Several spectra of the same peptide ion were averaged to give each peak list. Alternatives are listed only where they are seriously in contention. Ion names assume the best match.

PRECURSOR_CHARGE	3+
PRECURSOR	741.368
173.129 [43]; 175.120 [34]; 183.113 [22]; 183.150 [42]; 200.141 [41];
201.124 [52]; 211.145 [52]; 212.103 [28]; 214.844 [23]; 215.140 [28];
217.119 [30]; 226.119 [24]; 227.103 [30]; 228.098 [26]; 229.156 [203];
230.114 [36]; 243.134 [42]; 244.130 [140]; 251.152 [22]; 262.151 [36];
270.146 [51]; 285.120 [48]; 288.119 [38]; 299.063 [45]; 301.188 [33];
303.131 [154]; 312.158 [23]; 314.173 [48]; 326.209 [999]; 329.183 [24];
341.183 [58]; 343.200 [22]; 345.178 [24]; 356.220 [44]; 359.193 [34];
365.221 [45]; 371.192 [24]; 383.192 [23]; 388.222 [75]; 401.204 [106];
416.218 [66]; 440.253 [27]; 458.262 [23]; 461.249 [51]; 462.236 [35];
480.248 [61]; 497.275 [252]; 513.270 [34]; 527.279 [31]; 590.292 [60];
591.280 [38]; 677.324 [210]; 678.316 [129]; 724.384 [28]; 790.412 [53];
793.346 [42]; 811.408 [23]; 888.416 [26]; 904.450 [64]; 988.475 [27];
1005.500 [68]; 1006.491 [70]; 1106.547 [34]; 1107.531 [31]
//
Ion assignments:
y1 +R 175.120
y2 +S 262.151
y4 +AQ 461.249
y5 +E 590.292
y6 +S 677.324
y7 +L 790.412
y8 +N 904.450
y9 +T 1005.500
y10 +T 1106.547
b2 +LS 201.124
b4 +SA 359.193
b5 +V 458.262
y9-NH3 988.475
b2-H2O 183.113
b3-H2O 270.146
b4-H2O 341.183
b5-H2O 440.253
a2 173.129
internal SEA 288.119
internal TNL 329.183
internal SSAV 345.178
internal LSEA 401.204
internal TNLS 416.218
y6 isotope 678.316
y9 isotope 1006.491
ID: LSSAVTNLN(+0.98)NTTTNLSEAQSR (0.35) or LSSAVTNLNN(+0.98)TTTNLSEAQSR (0.30) or LSSAVTN(+0.98)LNNTTTNLSEAQSR (0.30)

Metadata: This sample is of Escherichia coli origin. Fragmentation: HCD.